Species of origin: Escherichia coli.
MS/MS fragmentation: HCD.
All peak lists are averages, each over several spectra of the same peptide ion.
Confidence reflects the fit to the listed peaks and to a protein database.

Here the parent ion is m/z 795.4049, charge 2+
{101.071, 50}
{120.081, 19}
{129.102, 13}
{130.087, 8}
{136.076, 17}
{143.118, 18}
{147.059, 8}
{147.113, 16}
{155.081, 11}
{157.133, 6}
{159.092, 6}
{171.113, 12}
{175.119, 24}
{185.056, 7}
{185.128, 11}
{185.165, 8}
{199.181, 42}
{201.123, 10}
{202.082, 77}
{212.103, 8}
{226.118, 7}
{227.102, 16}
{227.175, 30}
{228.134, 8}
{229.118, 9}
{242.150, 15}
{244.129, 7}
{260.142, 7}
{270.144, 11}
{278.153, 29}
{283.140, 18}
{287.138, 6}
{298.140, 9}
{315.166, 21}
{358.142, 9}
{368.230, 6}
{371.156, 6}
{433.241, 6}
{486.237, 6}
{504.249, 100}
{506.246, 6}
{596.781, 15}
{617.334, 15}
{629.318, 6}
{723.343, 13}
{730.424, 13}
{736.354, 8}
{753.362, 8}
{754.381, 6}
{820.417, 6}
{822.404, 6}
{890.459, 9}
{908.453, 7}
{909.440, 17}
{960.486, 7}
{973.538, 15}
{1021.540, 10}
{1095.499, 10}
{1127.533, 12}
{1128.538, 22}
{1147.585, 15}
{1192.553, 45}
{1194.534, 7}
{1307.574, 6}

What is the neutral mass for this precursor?
It is 1588.795 Da, since (m/z − 1.00728) × 2 gives that value.

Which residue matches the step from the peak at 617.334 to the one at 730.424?
Gap 113.090: leucine or isoleucine (L/I), residue mass 113.084.

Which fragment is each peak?
y1 +K 147.113
y2 +M 278.153
y4 +PE 504.249
y5 +L 617.334
y6 +L 730.424
y9 +GSV 973.538
y10 +C[Propionamide] 1147.585
b2 +SN 202.082
b3 +I 315.166
y1-H2O 129.102
y1-NH3 130.087
y2-H2O 260.142
y4-H2O 486.237
y11-H2O²⁺ 629.318
b2-NH3 185.056
b3-NH3 298.140
internal GSV-H2O 226.118
internal GSV 244.129
internal PEM 358.142
Imm-Q 101.071

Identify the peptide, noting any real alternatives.
1) SNIQC[Propionamide]GSVLLPEMK | 0.99

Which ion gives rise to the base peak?
The peak at m/z 504.249 is assigned to y4, which represents the last 4 residues (PEMK), charge 1+.